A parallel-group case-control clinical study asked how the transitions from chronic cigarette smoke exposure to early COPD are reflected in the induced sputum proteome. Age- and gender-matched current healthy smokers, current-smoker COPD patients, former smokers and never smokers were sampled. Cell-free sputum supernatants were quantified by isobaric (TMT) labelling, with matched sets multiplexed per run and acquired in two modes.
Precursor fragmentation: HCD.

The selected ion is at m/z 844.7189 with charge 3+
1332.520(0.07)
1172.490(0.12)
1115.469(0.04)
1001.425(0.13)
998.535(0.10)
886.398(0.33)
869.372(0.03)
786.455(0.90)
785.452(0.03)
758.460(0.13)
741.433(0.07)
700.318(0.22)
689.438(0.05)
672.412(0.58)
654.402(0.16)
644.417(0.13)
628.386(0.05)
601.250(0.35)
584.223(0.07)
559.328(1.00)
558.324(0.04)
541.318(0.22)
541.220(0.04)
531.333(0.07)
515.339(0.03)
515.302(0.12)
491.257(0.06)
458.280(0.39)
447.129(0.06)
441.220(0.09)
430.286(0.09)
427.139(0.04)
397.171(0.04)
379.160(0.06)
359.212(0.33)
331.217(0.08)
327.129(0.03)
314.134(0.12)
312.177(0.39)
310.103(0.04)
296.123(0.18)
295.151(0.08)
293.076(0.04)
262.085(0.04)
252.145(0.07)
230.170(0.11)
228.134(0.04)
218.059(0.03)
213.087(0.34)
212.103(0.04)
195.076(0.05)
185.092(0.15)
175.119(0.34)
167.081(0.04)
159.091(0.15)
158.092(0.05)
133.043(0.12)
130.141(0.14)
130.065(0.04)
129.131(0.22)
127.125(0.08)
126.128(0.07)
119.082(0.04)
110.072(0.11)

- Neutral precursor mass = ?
  Computed: 2531.135 Da. Method: (m/z − 1.00728) × 3.

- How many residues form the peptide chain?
  Length: 21 residues.

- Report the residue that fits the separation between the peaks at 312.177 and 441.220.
  Measured gap 129.043 versus residue mass 129.043: a match to glutamate (E).

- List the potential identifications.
    TKEVTINPDTTC[Carbamidomethyl]GNDWVC[Carbamidomethyl]EHR - 0.90

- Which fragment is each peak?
  312.177 → y2
601.250 → y4
175.119 → y1
886.398 → y6
700.318 → y5
296.123 → internal PDT-H2O
159.091 → immonium W
1001.425 → y7
133.043 → immonium C(cam)
1172.490 → y9
314.134 → internal PDT
110.072 → immonium H
441.220 → y3
295.151 → y2-NH3
1332.520 → y10
584.223 → y4-NH3
447.129 → internal C[Carbamidomethyl]GND
158.092 → y1-NH3
1115.469 → y8
427.139 → internal C[Carbamidomethyl]EH
327.129 → internal NPD
869.372 → y6-NH3